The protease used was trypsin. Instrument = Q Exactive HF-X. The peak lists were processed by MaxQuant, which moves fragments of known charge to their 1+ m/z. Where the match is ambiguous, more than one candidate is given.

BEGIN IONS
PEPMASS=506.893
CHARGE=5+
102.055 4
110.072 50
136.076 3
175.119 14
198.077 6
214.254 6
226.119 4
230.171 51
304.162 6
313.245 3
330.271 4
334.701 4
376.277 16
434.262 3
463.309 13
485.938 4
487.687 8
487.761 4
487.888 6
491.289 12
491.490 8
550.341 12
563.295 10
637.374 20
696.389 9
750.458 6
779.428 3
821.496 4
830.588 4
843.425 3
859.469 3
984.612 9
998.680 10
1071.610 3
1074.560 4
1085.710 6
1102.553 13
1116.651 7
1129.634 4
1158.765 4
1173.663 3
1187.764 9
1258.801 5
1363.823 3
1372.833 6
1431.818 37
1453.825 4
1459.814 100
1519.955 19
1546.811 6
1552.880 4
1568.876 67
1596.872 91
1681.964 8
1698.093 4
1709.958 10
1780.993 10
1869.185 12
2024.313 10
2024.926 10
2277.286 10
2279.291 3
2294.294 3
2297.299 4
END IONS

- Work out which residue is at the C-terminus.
  Lysine (K).

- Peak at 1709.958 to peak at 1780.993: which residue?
  Measured gap 71.035 versus residue mass 71.037: a match to alanine (A).

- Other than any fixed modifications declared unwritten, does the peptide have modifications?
  Reportable modification: yes; a TMT 6/10/11-plex tag on the N-terminus, a TMT 6/10/11-plex tag on K9 and a TMT 6/10/11-plex tag on K17.

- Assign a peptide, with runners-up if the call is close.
  (+229.16)-SRPSMANEK(+229.16)HLALSSSK(+229.16), 99%

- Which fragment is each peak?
  E immonium 102.055; H immonium 110.072; whole tag 230.171; y(1) 376.277; y(2) 463.309; y(3) 550.341; y(4) 637.374; y(5) 750.458; y(6) 821.496; b(6) 859.469; a(8) 1074.560; b(8) 1102.553; a(9) 1431.818; b(9) 1459.814; a(10) 1568.876; b(10) 1596.872; a(11) 1681.964; b(11) 1709.958; b(12) 1780.993

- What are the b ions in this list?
  b6, b8, b9, b10, b11 and b12.

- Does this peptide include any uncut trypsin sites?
  Missed after K9; count 1.

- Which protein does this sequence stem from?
  Protein SPT2 homolog (SPTY2D1, Q68D10), residues 265 to 281.

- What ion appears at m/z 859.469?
  Ion b(6) is the peak at m/z 859.469: the first 6 residues (SRPSMA), charge 1+.